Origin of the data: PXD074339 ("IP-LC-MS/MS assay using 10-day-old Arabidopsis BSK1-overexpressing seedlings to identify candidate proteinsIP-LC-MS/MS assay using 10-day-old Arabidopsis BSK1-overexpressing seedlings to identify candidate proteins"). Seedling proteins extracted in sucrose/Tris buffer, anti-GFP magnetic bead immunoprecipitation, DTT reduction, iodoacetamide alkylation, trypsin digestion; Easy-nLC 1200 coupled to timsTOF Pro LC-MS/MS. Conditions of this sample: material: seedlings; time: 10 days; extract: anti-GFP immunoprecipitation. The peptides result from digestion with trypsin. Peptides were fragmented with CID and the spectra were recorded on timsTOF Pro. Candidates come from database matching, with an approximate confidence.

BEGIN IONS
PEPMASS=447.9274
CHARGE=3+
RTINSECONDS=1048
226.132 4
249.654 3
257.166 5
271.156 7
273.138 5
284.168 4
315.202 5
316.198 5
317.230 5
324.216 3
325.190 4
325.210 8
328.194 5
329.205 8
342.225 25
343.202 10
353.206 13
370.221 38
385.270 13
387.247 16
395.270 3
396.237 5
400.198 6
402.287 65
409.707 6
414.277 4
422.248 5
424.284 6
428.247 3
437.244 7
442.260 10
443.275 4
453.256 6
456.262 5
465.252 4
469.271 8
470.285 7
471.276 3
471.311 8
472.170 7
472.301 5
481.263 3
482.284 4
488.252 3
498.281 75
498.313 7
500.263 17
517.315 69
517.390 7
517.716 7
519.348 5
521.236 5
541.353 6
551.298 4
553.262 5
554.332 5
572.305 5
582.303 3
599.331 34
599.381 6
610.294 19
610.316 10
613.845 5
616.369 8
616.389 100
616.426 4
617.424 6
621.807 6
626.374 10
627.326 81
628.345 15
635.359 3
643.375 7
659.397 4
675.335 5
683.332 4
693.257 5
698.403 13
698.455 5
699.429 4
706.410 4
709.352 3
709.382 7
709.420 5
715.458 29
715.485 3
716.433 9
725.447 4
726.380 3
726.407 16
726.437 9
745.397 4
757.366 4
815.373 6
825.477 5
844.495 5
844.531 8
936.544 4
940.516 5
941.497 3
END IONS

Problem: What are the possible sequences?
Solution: {"RAAAQEVVDKVR": "99%"}

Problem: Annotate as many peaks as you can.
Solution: 257.166 [y2-NH3], 342.225 [a4], 343.202 [internal-VDK], 370.221 [b4], 402.287 [y3], 442.260 [parent-NH3+++], 470.285 [a5], 481.263 [b5-NH3], 498.281 [b5], 517.315 [y4], 599.331 [a6], 610.294 [b6-NH3], 616.369 [y5], 627.326 [b6], 698.403 [a7], 709.352 [b7-NH3], 715.458 [y6], 726.380 [b7], 825.477 [b8], 844.495 [y7]